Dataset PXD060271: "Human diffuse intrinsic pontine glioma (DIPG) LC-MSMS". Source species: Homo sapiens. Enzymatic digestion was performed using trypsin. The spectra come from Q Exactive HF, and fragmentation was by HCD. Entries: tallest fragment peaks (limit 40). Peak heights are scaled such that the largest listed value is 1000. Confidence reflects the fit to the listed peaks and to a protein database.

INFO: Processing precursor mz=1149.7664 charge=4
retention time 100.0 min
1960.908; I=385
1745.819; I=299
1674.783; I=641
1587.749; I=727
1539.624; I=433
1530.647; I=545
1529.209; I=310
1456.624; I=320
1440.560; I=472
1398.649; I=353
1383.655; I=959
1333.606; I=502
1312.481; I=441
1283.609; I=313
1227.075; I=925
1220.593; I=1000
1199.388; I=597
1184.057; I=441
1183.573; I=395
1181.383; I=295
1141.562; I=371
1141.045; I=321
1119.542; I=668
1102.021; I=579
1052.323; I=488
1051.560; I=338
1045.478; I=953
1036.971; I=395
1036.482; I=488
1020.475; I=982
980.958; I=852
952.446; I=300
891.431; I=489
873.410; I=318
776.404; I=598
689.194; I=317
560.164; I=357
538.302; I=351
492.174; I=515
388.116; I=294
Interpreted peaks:
y4 538.302
y6 +TH 776.404
y7 +D 891.431
y8 +E 1020.475
y9 +V 1119.542
y10 +T 1220.593
y11 +Y 1383.655
y13 +GF 1587.749
y14 +S 1674.783
y15 +A 1745.819
y15 2+ 873.410
y17 2+ +GT 952.446
y18 +G 1960.908
y18 2+ 980.958
y19 2+ +E 1045.478
y20 2+ +I 1102.021
y21 2+ +Y 1183.573
y22 2+ +S 1227.075
y23 2+ +I 1283.609
y27 2+ 1529.209
b9 1052.323
b10 +F 1199.388
b11 +L 1312.481
b12 +Q 1440.560
b13 +V 1539.624
y19-H2O 2+ 1036.482
y19-NH3 2+ 1036.971
b3-H2O 388.116
b5-H2O 560.164
b10-H2O 1181.383
FDND internal 492.174
Best match: EEM[+15.9949]GDESEEFLQVFDNDISYIEGGTASGFYTVEDTHYVTR (90%)
Formula: C200H287N47O76S
Error: +13.2 ppm
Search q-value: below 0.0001
Protein: Protein flightless-1 homolog (FLII, Q13045)
Position in protein: 581-620
Measured neutral mass: 4595.036 Da